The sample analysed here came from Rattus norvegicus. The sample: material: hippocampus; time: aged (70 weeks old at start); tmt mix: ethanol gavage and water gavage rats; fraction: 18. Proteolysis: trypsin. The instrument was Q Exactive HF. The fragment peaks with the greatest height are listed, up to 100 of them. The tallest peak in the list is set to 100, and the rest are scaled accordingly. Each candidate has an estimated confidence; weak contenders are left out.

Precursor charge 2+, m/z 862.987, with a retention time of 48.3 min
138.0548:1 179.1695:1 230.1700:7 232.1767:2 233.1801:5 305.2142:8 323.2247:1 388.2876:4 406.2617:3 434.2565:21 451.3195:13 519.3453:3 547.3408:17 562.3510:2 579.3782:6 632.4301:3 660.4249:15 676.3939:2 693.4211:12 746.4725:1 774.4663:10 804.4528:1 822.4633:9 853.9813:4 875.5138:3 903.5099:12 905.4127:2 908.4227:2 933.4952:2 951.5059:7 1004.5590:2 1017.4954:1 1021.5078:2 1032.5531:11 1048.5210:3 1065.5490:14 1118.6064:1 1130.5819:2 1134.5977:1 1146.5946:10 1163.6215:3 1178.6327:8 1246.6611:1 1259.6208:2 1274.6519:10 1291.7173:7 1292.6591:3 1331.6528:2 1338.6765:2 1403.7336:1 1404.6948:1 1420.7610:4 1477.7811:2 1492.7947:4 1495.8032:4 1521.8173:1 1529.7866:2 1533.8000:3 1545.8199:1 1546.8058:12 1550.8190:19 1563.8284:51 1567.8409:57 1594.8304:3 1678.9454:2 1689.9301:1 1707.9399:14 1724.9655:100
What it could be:
1) (tmtpro)-ELLNEENQK(tmtpro) - 0.99
Modifications: a TMTpro tag on the N-terminus and a TMTpro tag on K9
Elemental formula: C62[13C]14H127N15[15N]4O25
Theoretical neutral mass: 1723.9602 Da
Matched intensity: 59%
Neutral mass: 1723.959 Da
Order taken from the database: none
Peak assignments: 1724.9655 -> p, 434.2565 -> b1, 547.3408 -> b2, 660.4249 -> b3, 1065.5490 -> y6, 451.3195 -> y1, 693.4211 -> y3, 903.5099 -> b5, 1032.5531 -> b6, 774.4663 -> b4, 1274.6519 -> b8, 1146.5946 -> b7, 822.4633 -> y4, 1178.6327 -> y7, 305.2142 -> intact tag, 951.5059 -> y5, 1291.7173 -> y8, 579.3782 -> y2, 853.9813 -> p-H2O²⁺, 406.2617 -> a1, 875.5138 -> a5, 519.3453 -> a2, 632.4301 -> a3, 1048.5210 -> y6-NH3, 562.3510 -> y2-NH3, 1004.5590 -> a6, 676.3939 -> y3-NH3, 933.4952 -> y5-H2O, 804.4528 -> y4-H2O, 1246.6611 -> a8, 1118.6064 -> a7, 746.4725 -> a4